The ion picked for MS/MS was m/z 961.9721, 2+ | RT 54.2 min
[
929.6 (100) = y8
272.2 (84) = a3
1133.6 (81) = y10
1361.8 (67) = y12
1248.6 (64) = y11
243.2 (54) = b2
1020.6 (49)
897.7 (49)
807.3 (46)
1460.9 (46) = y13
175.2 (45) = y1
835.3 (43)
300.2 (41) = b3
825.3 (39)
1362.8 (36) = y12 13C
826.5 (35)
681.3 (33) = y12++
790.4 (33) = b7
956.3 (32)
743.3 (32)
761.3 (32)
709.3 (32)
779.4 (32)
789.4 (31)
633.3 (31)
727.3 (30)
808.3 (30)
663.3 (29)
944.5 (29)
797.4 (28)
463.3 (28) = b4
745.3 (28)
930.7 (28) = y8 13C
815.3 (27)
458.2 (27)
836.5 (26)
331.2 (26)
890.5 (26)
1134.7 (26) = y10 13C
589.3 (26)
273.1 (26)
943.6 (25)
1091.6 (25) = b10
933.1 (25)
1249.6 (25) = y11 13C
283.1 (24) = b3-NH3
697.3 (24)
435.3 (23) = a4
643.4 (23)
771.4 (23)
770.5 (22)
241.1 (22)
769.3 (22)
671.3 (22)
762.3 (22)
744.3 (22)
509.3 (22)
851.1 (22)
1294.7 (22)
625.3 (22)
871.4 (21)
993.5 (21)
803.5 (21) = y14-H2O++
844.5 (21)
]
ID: NQGYVLDGFPETVEQAR
Conf.: 99%
Theoretical neutral mass: 1921.9170 Da | Precursor mass error: +6.6 ppm | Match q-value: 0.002 | Taxon: Trypanosoma brucei | Order not fixed by the main ion series: N1-Q2, G8-F9, E11-A16

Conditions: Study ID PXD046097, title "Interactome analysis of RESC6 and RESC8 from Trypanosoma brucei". This sample is of Trypanosoma brucei origin. Biotin labelling (100 µM, 20 min), mitochondrial isolation, streptavidin bead pulldown, SDS-aided on-bead precipitation and trypsin digestion; nano-LC on a 65 cm CSH C18 column, Orbitrap Fusion Lumos, DDA with HCD and ion trap MS2. Sample details: strain: procyclic form 29-13; material: mitochondrial extract; extract: streptavidin pulldown of biotinylated proteins; genotype: RESC8-TurboID, RESC14 RNAi. The protein sample was treated with trypsin for digestion. Run on Orbitrap Fusion Lumos, fragmented with HCD. Fragment tolerance: 0.5 m/z.